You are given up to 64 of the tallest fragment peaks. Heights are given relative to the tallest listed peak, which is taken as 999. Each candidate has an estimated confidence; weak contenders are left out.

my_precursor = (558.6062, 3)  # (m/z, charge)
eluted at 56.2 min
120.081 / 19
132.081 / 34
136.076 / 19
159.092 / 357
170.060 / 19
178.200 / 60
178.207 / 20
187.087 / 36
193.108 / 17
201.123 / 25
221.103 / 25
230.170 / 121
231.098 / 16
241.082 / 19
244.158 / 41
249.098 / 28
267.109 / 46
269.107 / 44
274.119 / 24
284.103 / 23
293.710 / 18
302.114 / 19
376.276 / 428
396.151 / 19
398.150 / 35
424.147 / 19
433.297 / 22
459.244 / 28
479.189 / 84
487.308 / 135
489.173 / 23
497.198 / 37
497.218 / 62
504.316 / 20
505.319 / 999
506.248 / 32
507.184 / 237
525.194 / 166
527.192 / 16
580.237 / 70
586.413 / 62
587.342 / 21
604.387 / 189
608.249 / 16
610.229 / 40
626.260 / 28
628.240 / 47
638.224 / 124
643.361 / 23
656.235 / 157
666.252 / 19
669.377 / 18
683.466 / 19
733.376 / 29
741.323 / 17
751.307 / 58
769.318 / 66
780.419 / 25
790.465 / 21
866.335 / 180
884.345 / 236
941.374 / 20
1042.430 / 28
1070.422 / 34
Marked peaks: 505.319 is y2, 376.276 is y1, 159.092 is W immonium, 507.184 is b4-H2O, 884.345 is b7, 604.387 is y3, 866.335 is b7-H2O, 525.194 is b4, 656.235 is b5, 487.308 is y2-H2O, 638.224 is b5-H2O, 230.170 is whole tag, 769.318 is b6, 497.218 is internal-HMID, 751.307 is b6-H2O, 628.240 is a5, 267.109 is internal-EH, 269.107 is internal-HM, 244.158 is y2-H2O^2, 497.198 is a4, 398.150 is internal-EHM, 1070.422 is b8, 1042.430 is a8, 249.098 is internal-EH-H2O, 274.119 is internal-DW-CO, 790.465 is y4, 396.151 is internal-EEH, 241.082 is b2-H2O, 302.114 is internal-DW, 741.323 is a6, 231.098 is a2, 527.192 is internal-EEHM
Proposed sequence: EEEHMIDWVEK(+229.16)
Confidence: almost certain, 99%
Modifications: a TMT 6/10/11-plex tag on K11 | Formula: C71[13C]4H113N16[15N]O24S | Precursor error: -0.1 ppm | Intensity explained: 81% | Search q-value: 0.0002 | Protein: ATP synthase peripheral stalk subunit b, mitochondrial (Atp5pb, Q9CQQ7) | Residues: 211-221 | Taxon: Mus musculus | Stretches of unproven order: E1-H4

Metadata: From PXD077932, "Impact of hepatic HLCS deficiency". The sample was taken from Mus musculus. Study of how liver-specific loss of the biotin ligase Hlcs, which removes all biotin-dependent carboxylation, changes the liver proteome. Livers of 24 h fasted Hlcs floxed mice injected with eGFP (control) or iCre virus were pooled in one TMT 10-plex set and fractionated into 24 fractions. Enzymatic digestion was performed using trypsin. How were the spectra acquired? On Orbitrap Fusion Lumos, using HCD.